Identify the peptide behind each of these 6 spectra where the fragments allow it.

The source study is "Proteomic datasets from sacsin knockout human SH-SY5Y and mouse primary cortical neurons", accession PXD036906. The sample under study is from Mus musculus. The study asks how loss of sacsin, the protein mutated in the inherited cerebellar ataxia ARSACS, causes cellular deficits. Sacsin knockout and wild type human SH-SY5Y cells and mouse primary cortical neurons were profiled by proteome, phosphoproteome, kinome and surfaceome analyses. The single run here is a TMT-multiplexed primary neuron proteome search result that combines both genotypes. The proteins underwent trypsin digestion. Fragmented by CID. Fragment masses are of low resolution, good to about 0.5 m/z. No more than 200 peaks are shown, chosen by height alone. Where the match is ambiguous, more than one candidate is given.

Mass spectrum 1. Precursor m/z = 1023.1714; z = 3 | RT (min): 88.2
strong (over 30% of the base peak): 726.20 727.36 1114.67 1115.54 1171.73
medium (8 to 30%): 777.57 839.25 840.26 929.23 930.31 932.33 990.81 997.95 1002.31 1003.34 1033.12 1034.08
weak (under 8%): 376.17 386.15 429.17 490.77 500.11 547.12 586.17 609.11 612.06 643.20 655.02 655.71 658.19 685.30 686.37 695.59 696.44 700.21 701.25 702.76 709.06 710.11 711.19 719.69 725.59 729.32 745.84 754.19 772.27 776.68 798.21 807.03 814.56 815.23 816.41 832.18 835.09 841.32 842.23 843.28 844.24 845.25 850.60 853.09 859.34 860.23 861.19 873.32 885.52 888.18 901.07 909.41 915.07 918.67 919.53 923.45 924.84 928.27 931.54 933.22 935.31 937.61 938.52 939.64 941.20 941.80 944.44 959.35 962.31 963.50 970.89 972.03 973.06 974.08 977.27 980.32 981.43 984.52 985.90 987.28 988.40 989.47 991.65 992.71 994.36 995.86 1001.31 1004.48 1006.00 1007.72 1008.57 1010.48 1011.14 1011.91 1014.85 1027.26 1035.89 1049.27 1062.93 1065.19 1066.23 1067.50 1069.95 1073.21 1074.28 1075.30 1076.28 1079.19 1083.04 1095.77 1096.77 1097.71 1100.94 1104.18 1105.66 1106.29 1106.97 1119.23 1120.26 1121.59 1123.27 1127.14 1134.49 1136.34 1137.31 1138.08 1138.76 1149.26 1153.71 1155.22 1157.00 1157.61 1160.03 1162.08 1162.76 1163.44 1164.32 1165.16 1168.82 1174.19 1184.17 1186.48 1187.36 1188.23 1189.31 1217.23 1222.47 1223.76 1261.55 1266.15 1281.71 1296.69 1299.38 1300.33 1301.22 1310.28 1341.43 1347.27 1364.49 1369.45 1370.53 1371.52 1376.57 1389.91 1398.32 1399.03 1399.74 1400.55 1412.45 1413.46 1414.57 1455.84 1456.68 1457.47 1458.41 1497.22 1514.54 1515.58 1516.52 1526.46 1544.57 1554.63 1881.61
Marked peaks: 726.20 -> y(6), 727.36 -> y(6) 13C, 1114.67 -> b(19)++, 839.25 -> y(7), 997.95 -> b(17)++, 929.23 -> b(7), 1033.12 -> b(18)++, 840.26 -> y(7) 13C, 930.31 -> b(7) 13C, 1002.31 -> y(8), 932.33 -> b(16)-H2O++ or b(16)-NH3++, 988.40 -> b(17)-H2O++, 1222.47 -> b(10), 815.23 -> b(6)
Best candidate: (+229.16)-VADANDNPPVFSSSSYLAYIPENNPR with an M+1 precursor
ID confidence: 0.90
Alternatives: (+229.16)-VADANDNPPVFSSSSYLAYIPEN(+0.98)NPR 0.05
A deamidated peptide is hard to tell from a heavier isotope of the unmodified one.

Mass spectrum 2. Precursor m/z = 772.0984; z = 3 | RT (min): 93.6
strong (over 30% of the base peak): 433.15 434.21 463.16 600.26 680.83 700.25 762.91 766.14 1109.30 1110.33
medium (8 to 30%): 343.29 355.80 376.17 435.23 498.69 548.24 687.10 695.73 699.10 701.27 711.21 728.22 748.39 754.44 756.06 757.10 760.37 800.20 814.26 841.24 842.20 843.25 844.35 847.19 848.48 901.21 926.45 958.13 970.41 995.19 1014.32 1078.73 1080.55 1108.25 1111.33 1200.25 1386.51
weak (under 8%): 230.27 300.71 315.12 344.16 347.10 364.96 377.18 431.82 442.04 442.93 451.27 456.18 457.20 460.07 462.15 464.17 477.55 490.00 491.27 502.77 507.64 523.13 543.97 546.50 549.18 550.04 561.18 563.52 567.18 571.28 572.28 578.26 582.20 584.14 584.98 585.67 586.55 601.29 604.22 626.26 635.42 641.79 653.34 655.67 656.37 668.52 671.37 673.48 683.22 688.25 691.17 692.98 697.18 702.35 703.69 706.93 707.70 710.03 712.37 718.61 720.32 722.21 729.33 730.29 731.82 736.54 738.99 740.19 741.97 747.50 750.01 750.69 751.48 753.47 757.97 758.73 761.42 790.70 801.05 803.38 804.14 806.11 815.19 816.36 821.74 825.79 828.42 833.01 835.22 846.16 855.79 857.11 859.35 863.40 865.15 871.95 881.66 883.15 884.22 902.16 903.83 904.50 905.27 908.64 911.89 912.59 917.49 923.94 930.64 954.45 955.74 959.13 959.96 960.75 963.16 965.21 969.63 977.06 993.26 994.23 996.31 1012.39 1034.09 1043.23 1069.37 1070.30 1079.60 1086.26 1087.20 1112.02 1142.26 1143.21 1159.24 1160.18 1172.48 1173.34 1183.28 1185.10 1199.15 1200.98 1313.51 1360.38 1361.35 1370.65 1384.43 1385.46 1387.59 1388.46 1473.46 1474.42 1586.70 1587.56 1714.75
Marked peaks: 766.14 -> precursor-H2O+++, 680.83 -> b(9)++, 600.26 -> y(3), 463.16 -> y(2), 728.22 -> y(4), 1014.32 -> b(7), 800.20 -> b(5), 926.45 -> b(13)++, 376.17 -> y(1), 901.21 -> b(6), 687.10 -> b(4), 841.24 -> y(5), 711.21 -> y(4)-NH3, 498.69 -> b(7)-H2O++, 814.26 -> y(11)++, 970.41 -> b(14)++, 729.33 -> y(4) 13C, 601.29 -> y(3) 13C, 1714.75 -> b(12), 688.25 -> b(4) 13C, 801.05 -> b(5) 13C, 902.16 -> b(6) 13C, 1586.70 -> b(11), 1172.48 -> y(7), 954.45 -> y(6), 1173.34 -> y(7) 13C, 377.18 -> y(1) 13C, 1587.56 -> b(11) 13C, 464.17 -> y(2) 13C, 712.37 -> y(4)-NH3 13C
Best candidate: (+229.16)-DNIDITLQW(+31.99)LIQHSK(+229.16)
ID confidence: 0.90
Alternatives: none found

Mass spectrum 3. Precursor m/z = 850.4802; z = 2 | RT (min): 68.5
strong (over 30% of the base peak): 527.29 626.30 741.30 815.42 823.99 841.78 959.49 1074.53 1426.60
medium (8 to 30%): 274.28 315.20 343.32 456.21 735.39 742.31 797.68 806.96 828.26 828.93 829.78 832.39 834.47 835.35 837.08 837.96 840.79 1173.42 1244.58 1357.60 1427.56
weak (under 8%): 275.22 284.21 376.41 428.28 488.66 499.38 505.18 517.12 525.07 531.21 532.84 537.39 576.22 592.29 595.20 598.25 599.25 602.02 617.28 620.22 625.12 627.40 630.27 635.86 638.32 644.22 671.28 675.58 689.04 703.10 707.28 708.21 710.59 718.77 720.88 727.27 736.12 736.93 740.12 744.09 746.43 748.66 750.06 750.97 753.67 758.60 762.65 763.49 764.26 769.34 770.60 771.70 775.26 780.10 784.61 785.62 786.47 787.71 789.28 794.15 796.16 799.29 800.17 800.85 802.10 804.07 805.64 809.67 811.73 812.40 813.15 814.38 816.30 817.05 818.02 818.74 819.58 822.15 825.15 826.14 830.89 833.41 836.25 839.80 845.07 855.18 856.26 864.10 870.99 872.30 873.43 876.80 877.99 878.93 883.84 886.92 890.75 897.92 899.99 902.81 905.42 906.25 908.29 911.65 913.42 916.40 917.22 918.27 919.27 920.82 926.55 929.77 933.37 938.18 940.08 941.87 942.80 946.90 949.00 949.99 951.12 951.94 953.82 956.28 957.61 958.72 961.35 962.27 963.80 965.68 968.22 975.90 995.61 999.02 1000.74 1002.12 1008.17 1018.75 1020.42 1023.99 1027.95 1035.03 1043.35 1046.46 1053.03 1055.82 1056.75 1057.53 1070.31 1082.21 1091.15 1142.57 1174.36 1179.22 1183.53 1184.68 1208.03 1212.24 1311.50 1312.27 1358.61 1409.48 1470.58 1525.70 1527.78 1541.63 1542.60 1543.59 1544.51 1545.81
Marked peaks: 959.49 -> y(8), 741.30 -> b(5), 1426.60 -> b(11), 1074.53 -> y(9), 841.78 -> precursor-H2O++, 626.30 -> b(4), 527.29 -> b(3), 1244.58 -> y(11), 274.28 -> y(2), 456.21 -> b(2), 1173.42 -> y(10), 1357.60 -> y(12), 343.32 -> b(1), 742.31 -> b(5) 13C, 828.26 -> y(7)-NH3, 1427.56 -> b(11) 13C, 315.20 -> a(1), 1525.70 -> b(12), 428.28 -> a(2), 1358.61 -> y(12) 13C, 630.27 -> y(5), 1183.53 -> b(9), 627.40 -> b(4) 13C, 1174.36 -> y(10) 13C, 1184.68 -> b(9) 13C
Best candidate: (+229.16)-LLAVN(+0.98)NTNLQDVR
ID confidence: 0.99
Alternatives: none found

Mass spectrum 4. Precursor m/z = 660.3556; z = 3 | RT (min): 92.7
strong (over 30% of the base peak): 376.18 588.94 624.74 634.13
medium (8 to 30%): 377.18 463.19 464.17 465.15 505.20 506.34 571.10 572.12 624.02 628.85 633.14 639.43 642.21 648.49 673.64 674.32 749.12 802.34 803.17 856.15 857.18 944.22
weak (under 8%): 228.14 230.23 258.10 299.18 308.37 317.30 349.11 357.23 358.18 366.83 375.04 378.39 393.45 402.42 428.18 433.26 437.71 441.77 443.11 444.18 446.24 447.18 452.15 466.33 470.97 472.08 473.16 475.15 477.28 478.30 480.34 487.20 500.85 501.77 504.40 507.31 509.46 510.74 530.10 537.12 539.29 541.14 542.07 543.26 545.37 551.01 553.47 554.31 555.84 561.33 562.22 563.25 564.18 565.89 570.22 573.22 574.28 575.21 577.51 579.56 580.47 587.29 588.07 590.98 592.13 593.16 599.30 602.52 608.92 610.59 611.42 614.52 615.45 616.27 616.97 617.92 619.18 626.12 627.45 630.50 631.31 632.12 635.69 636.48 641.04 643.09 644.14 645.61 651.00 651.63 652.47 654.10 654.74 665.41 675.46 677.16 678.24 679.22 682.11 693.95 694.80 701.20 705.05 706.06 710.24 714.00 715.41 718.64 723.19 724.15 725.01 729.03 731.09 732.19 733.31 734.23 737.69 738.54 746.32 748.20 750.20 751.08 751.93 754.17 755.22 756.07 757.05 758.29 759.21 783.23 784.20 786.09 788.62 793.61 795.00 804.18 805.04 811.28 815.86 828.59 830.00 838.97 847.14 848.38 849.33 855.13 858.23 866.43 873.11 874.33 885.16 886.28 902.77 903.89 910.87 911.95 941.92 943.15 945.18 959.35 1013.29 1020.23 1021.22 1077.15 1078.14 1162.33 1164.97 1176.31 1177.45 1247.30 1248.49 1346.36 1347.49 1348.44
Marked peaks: 588.94 -> b(9)++, 376.18 -> y(1), 624.74 -> b(10)++, 802.34 -> b(13)++, 674.32 -> b(11)++, 633.14 -> y(3), 505.20 -> y(2), 856.15 -> b(6)-NH3, 377.18 -> y(1) 13C, 732.19 -> y(4), 539.29 -> b(8)++, 758.29 -> b(5), 1176.31 -> b(9), 510.74 -> b(7)++, 733.31 -> y(4) 13C, 737.69 -> b(12)++, 759.21 -> b(5) 13C
Best candidate: (+229.16)-IEDGNN(+0.98)FGVAVQEK(+229.16)
ID confidence: 0.55
Alternatives: (+229.16)-IEDGN(+0.98)NFGVAVQEK(+229.16) 0.40
The doubt is over which residue is modified.

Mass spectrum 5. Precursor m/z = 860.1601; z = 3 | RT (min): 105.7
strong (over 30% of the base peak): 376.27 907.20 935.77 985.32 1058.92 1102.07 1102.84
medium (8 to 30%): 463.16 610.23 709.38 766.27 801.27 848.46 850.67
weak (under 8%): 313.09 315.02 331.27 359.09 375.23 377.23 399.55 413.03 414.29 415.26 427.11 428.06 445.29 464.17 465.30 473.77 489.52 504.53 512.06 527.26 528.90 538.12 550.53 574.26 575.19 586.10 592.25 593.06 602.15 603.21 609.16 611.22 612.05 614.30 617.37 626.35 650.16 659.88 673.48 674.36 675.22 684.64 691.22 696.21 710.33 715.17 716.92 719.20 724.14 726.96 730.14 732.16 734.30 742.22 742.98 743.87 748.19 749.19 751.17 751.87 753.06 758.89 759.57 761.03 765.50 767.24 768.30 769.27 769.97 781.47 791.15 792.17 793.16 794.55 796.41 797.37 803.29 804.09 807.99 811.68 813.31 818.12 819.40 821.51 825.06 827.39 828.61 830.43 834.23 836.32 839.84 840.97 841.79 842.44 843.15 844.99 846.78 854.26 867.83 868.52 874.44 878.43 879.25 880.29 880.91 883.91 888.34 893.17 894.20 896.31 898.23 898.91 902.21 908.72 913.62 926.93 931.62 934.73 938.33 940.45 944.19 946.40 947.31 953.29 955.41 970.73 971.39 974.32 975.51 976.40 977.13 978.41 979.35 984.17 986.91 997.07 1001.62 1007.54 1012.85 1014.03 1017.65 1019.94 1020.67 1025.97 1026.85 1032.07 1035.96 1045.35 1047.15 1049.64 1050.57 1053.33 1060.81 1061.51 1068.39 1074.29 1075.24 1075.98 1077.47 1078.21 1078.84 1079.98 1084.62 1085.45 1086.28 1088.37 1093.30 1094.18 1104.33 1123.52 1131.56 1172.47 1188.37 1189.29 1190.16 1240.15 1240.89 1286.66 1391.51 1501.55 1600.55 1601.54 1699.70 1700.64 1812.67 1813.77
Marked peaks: 985.32 -> b(17)++, 1058.92 -> b(18)++, 1102.07 -> b(19)++, 935.77 -> b(16)++, 376.27 -> y(1), 907.20 -> b(15)++, 610.23 -> y(3), 850.67 -> b(14)++, 801.27 -> b(13)++, 463.16 -> y(2), 766.27 -> y(5), 709.38 -> y(4), 767.24 -> y(5) 13C, 377.23 -> y(1) 13C, 611.22 -> y(3) 13C, 879.25 -> y(6), 464.17 -> y(2) 13C, 751.87 -> b(12)++, 1188.37 -> b(9), 527.26 -> b(3), 710.33 -> y(4) 13C, 1189.29 -> b(9) 13C, 842.44 -> b(6)-NH3, 742.22 -> b(12)-H2O++, 880.29 -> y(6) 13C
Best candidate: (+229.16)-AIIFQGNTNPTDVVLGVFSK(+229.16)
ID confidence: 0.99
Alternatives: none found

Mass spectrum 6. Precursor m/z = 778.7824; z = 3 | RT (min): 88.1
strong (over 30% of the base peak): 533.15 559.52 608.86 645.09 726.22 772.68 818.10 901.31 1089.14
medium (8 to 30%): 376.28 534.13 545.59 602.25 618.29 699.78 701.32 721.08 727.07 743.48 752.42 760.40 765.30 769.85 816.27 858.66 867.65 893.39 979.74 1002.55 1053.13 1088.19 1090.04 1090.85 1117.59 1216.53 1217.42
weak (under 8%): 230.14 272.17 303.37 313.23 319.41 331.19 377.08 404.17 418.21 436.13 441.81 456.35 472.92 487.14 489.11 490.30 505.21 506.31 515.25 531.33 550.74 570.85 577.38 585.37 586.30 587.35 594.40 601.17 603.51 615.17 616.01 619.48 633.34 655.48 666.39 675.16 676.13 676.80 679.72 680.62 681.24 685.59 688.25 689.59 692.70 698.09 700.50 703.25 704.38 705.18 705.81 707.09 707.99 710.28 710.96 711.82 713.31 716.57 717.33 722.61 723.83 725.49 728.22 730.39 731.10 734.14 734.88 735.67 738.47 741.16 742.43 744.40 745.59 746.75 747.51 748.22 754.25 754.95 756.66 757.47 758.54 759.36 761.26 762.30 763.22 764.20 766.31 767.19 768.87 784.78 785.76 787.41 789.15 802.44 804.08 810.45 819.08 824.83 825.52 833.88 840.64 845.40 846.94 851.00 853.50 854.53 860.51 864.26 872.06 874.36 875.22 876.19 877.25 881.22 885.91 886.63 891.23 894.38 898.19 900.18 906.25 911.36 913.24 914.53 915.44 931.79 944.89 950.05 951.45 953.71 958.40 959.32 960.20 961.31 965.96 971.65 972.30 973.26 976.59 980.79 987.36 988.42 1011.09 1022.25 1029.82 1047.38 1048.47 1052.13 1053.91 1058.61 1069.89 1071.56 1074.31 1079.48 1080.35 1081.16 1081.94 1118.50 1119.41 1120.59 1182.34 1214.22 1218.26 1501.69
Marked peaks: 901.31 -> y(12)++, 559.52 -> b(7)++, 608.86 -> y(8)++, 533.15 -> b(3), 772.68 -> precursor-H2O+++, 721.08 -> b(10)++, 979.74 -> b(14)++, 1216.53 -> y(8), 816.27 -> y(10)++, 376.28 -> y(1), 1217.42 -> y(8) 13C, 765.30 -> y(4), 1117.59 -> b(7), 1002.55 -> y(14)++, 760.40 -> b(6), 858.66 -> b(12)++, 534.13 -> b(3) 13C, 618.29 -> y(3), 893.39 -> y(5), 703.25 -> b(5), 766.31 -> y(4) 13C, 1118.50 -> b(7) 13C, 761.26 -> b(6) 13C, 894.38 -> y(5) 13C, 418.21 -> b(2), 377.08 -> y(1) 13C, 704.38 -> b(5) 13C, 331.19 -> b(1), 619.48 -> y(3) 13C
Best candidate: (+229.16)-TSDGLGK(+229.16)PPEQFLEK(+229.16) with an M+1 precursor
ID confidence: 0.99
Alternatives: none found